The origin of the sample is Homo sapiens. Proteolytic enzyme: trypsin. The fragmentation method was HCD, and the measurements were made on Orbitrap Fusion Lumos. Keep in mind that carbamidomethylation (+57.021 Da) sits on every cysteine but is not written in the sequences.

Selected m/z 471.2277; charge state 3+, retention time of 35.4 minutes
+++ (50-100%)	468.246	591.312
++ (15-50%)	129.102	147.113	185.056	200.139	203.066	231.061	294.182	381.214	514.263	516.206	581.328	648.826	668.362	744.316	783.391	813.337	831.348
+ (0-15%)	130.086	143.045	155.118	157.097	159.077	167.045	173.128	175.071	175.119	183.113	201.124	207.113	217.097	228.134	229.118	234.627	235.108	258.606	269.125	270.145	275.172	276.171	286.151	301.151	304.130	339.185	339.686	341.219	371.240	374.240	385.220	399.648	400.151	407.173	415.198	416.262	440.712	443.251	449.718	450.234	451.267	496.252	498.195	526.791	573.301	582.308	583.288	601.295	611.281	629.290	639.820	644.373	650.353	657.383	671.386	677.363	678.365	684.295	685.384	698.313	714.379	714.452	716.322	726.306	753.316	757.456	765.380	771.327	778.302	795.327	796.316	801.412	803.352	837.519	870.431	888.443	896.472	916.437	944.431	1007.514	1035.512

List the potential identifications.
DDERIDSLSSFK
Probability correct: 99%

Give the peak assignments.
y4 468.25, y10++ 591.31, b7 831.35, y2 294.18, y6 668.36, b6 744.32, y1 147.11, a2 203.07, y3 381.21, b7-H2O 813.34, internal-DERI 514.26, y5 581.33, b4 516.21, y1-H2O 129.10, y11++ 648.83, b2 231.06, y7 783.39, y10-H2O++ 582.31, y9++ 526.79, a5 601.30, y1-NH3 130.09, b5 629.29, internal-SL-CO 173.13, internal-RID 385.22, internal-SL 201.12, b6-H2O 726.31, y4-H2O 450.23, b4-H2O 498.20, y2-H2O 276.17, internal-SF-CO 207.11, internal-SF 235.11, y11-H2O++ 639.82, a7 803.35, a6 716.32, b5-H2O 611.28, b4++ 258.61, internal-ER 286.15, internal-SS 175.07, y7-H2O 765.38, internal-ID 229.12, internal-SL-H2O 183.11, b8 944.43, a8 916.44, y6-H2O 650.35, y8 896.47, internal-SF-H2O 217.10, y4++ 234.63, b7-H2O++ 407.17

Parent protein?
Collagen alpha-2(VI) chain (COL6A2, P12110), residues 677 to 688.

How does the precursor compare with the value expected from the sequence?
Calculated m/z: 471.2282; error: -1.0 ppm.

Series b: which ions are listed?
b2, b4, b5, b6, b7 and b8.